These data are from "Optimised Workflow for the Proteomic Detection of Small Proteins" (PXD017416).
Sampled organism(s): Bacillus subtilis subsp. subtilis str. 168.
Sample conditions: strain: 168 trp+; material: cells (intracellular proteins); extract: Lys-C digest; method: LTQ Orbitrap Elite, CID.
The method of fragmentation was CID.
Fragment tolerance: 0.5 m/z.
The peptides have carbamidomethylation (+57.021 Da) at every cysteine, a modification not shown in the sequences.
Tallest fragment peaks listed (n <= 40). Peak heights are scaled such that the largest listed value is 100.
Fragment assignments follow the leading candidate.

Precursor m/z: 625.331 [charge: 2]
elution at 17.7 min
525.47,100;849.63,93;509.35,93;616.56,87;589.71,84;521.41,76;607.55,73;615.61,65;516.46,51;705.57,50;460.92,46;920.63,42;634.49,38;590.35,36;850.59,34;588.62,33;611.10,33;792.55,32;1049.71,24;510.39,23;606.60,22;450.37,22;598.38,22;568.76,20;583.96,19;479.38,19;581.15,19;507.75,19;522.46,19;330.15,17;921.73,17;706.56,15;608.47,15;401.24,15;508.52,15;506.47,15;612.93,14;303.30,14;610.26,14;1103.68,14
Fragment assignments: 303.30 = y2, 330.15 = b3, 401.24 = b4, 450.37 = y3, 460.92 = y9^2, 521.41 = y4, 522.46 = y4+i, 525.47 = y10^2, 598.38 = b7-H2O, 616.56 = prec-H2O^2, 634.49 = y5, 705.57 = y6, 706.56 = y6+i, 792.55 = y7, 849.63 = y8, 850.59 = y8+i, 920.63 = y9, 921.73 = y9+i, 1049.71 = y10, 1103.68 = b11
Suggested sequence: AEEAGSAIAFRK
Est. probability: 0.99
Other candidates: none found
Formula: C54H88N16O18 | Backbone bonds with an ion: 10 of 11